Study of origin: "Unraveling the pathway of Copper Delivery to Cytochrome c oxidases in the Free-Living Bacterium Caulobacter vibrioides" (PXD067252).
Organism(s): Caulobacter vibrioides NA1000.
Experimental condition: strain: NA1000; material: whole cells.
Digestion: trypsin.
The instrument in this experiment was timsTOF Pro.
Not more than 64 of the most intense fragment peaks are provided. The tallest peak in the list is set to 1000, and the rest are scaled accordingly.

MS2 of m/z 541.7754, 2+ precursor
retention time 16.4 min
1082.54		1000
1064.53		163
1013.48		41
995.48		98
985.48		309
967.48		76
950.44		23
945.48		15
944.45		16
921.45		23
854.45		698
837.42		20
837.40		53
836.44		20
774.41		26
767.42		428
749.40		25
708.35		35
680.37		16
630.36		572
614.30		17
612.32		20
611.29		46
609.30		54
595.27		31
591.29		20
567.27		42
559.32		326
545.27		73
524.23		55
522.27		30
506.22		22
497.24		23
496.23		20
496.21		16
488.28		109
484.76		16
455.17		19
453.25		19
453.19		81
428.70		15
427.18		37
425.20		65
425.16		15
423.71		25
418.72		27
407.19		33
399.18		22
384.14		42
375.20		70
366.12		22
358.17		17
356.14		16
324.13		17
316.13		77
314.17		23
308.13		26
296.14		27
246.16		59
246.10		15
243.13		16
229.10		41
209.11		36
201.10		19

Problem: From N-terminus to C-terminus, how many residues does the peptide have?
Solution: The peptide is 10 residues long.

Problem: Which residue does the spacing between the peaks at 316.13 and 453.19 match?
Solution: For a gap of 137.06, the match is histidine (H), with residue mass 137.06.

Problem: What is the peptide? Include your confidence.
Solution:
1) PMSHAALEAR - almost certain, 99%

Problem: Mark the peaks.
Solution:
1082.54  parent
854.45  y8
630.36  y6
767.42  y7
559.32  y5
985.48  y9
488.28  y4
453.19  b4
316.13  b3
967.48  y9-18
375.20  y3
425.20  a4
246.16  y2
524.23  b5
837.40  b8
229.10  b2
427.18  internal-MSHA
708.35  b7
595.27  b6
418.72  y8-18^2
296.14  internal-SHA
314.17  internal-ALE
506.22  b5-18
836.44  y8-18
837.42  y8-17
496.23  a5
201.10  a2
358.17  y3-17
243.13  internal-LE
356.14  internal-MSH